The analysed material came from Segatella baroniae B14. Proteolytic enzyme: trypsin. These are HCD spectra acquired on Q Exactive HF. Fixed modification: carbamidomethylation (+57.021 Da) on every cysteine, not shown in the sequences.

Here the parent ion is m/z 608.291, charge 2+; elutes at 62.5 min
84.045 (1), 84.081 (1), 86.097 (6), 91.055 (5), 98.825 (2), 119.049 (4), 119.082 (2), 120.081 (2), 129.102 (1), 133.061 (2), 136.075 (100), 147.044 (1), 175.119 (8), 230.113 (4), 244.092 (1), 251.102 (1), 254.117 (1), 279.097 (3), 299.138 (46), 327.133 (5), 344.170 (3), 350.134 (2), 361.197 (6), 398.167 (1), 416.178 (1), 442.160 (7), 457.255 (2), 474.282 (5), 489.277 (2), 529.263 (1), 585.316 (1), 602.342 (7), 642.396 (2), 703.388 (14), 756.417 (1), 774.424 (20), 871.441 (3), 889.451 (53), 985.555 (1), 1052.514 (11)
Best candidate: YYDATQLWR (confidence 99%)
Elemental formula: C57H78N14O16; Monoisotopic mass: 1214.5720 Da; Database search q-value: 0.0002; Source protein: DUF6850 domain-containing protein (PBR_2885, D8DTC9); Position in protein: 32-40; Taxon: Segatella baroniae; Order taken from the database: none
Fragment assignments:
mz,ion
175.119,y1
361.197,y2
474.282,y3
602.342,y4
703.388,y5
774.424,y6
889.451,y7
1052.514,y8
327.133,b2
442.160,b3
344.170,y2-NH3
457.255,y3-NH3
585.316,y4-NH3
756.417,y6-H2O
871.441,y7-H2O
299.138,a2
230.113,int TQ
251.102,int YD-CO
279.097,int YD
350.134,int YDA
416.178,int DATQ
84.045,Q-NH3 immonium
86.097,L/I immonium
136.075,Y immonium